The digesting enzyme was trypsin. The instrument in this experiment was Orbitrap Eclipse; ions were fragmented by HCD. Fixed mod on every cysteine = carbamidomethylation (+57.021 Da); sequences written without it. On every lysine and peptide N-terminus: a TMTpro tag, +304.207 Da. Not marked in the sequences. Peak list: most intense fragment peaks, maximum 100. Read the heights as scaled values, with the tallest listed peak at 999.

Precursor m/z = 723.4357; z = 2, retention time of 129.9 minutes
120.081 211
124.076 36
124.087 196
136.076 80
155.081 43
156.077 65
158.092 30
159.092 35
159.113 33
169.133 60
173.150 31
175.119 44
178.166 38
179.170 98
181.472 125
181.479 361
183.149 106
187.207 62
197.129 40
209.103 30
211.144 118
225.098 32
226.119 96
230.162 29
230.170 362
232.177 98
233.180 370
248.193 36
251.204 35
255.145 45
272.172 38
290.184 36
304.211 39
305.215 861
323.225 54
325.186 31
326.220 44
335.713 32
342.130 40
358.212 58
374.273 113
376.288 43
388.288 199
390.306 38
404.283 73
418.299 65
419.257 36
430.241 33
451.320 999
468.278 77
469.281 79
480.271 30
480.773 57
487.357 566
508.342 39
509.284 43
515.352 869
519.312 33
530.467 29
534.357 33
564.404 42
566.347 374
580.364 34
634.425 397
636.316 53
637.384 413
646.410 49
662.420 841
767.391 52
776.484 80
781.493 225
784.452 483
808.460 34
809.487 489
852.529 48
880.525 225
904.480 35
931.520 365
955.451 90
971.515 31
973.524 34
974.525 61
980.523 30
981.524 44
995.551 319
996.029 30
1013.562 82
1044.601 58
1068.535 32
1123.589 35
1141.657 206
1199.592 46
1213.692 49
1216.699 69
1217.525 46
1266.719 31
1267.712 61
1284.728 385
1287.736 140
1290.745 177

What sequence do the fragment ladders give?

The 2+ precursor ion, m/z 723.4357, has neutral mass 1444.857 Da.

y ions in order from the C-terminus, measured from water plus a proton (19.018):
y1 451.320: +432.302 = K(+304.21)
y2 566.347: +115.027 = D
y3 637.384: +71.037 = A
y4 784.452: +147.068 = F
y5 931.520: +147.068 = F
y6 1044.601: +113.081 = L/I
How far from the last y ion to MH+? 401.26 = P with the terminal +304.21

b series, read from the N-terminus, beginning at a proton (1.007):
b2 515.352: +514.345 = possibly L/I + P, after taking off the terminal +304.21
b3 662.420: +147.068 = F
b4 809.487: +147.067 = F
b5 880.525: +71.038 = A
b6 995.551: +115.026 = D
From the final b ion to the whole peptide (MH+ minus water): 432.30 = K(+304.21)

The match is the peptide PLFFADK. Its calculated mass is 1444.858 Da. Caveat: nothing in these steps tells L from I.

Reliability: confident
Assignments: 120.081 imm. F, 305.215 cleaved tag, 374.273 a1+, 451.320 y1+, 487.357 a2+, 515.352 b2+, 566.347 y2+, 634.425 a3+, 637.384 y3+, 662.420 b3+, 781.493 a4+, 784.452 y4+, 809.487 b4+, 852.529 a5+, 880.525 b5+, 931.520 y5+, 995.551 b6+, 1044.601 y6+